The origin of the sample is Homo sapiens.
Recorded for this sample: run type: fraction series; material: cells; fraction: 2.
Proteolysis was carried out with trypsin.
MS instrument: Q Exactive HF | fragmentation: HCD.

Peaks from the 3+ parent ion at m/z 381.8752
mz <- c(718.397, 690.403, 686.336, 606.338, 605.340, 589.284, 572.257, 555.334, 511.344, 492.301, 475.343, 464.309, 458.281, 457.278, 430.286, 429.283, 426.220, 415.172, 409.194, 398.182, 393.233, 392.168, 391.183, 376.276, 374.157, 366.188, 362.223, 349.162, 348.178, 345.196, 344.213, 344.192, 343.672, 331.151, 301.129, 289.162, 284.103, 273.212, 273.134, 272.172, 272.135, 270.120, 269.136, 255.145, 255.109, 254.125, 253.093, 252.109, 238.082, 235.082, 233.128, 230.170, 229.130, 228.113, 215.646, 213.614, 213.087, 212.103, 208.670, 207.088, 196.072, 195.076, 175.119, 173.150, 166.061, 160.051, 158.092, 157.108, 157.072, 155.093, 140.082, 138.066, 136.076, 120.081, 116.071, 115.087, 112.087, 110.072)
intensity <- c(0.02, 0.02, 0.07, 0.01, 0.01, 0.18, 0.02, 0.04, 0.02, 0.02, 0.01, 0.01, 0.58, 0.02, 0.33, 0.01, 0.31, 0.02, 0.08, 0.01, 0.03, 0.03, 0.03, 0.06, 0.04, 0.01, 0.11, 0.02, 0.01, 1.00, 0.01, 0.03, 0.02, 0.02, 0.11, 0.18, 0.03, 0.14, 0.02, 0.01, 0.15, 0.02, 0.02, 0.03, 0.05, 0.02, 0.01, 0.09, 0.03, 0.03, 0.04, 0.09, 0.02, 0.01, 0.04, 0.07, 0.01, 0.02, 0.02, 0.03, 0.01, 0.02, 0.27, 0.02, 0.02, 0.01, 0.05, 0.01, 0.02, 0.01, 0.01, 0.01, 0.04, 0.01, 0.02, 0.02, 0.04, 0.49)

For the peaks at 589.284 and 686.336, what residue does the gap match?
A residue mass of 97.053, that of proline (P), matches the observed gap of 97.052.

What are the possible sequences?
[+229.1629]-DIPYHNR
Assignment confidence: very high, 99%
Other possibilities: none close

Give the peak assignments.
{"immonium H": 110.072, "immonium R-NH3": 112.087, "immonium Y": 136.076, "y1-H2O": 157.108, "y1-NH3": 158.092, "y1": 175.119, "y3++": 213.614, "intact tag": 230.170, "HN internal": 252.109, "y2-NH3": 272.135, "YH-CO internal": 273.134, "y2": 289.162, "YH internal": 301.129, "y5++": 343.672, "b1": 345.196, "PYH internal": 398.182, "y3-NH3": 409.194, "YHN internal": 415.172, "y3": 426.220, "a2": 430.286, "b2": 458.281, "b3": 555.334, "y4-NH3": 572.257, "y4": 589.284, "y5": 686.336, "a4": 690.403, "b4": 718.397}

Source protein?
cGMP-inhibited 3',5'-cyclic phosphodiesterase 3A (PDE3A, Q14432), residues 748 to 754 (other genes whose proteins hold it: 1).

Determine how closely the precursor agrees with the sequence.
The expected m/z is 381.8751, making the error +0.2 ppm.

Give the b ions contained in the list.
b1, b2, b3 and b4.

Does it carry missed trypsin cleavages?
It has none.